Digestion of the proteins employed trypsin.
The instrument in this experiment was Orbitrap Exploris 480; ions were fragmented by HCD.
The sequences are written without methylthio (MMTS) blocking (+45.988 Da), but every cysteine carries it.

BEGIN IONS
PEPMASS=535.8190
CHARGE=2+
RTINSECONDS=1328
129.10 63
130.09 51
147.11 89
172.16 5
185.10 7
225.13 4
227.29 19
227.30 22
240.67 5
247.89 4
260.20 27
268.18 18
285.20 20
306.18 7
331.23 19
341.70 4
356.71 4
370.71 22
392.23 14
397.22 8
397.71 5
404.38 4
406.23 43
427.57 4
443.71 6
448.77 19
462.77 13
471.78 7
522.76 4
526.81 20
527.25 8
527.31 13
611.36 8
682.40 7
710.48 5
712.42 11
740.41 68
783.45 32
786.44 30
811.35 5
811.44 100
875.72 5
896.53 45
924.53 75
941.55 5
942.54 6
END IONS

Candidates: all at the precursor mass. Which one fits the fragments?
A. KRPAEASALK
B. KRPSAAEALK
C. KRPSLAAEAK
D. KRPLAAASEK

Select B (KRPSAAEALK).

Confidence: confident, 99%
Peak assignments: 129.10: y1-H2O, 130.09: y1-NH3, 147.11: y1, 260.20: y2, 268.18: b2-NH3, 285.20: b2, 306.18: b6++, 331.23: y3, 370.71: b7++, 397.22: b8-H2O++, 397.71: b8-NH3++, 406.23: b8++, 462.77: b9++, 471.78: y9++, 526.81: precursor-H2O++, 527.25: internal-PSAAEA, 527.31: precursor-NH3++, 611.36: b6, 712.42: a7, 740.41: b7, 783.45: a8, 786.44: y8, 811.44: b8, 896.53: a9, 924.53: b9, 942.54: y9